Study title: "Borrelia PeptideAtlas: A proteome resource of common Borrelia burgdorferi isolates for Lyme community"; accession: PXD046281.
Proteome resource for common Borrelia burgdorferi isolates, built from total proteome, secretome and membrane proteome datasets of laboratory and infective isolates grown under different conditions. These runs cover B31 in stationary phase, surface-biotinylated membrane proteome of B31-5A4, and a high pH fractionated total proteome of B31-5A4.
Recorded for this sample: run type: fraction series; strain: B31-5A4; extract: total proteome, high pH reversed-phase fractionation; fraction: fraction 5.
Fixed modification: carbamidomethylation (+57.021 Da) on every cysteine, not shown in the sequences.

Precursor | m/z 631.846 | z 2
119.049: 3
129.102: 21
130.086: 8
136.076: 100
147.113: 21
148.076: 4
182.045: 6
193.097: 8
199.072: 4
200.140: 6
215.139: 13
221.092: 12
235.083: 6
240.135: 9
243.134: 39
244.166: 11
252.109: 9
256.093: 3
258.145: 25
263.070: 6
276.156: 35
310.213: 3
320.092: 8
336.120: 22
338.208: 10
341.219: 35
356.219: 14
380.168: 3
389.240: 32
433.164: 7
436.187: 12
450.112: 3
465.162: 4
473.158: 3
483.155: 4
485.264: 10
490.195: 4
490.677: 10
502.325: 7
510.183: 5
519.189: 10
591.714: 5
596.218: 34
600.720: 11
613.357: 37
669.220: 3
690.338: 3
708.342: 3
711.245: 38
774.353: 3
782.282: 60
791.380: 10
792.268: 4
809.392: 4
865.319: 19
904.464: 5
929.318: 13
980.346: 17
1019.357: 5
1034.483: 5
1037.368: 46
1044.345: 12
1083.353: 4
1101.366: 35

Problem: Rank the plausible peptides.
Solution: IEIEKNM[+15.9949]KNK (confidence 0.99)

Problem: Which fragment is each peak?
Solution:
ion	m/z
y1	147.113
b2	243.134
b3	356.219
b4	485.264
b5	613.357
y1-H2O	129.102
y1-NH3	130.086
b3-H2O	338.208
a2	215.139

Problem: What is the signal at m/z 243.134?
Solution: The ion b2 gives the peak at m/z 243.134; it corresponds to the first 2 residues (IE), charge 1+.

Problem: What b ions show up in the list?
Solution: b2, b3, b4 and b5.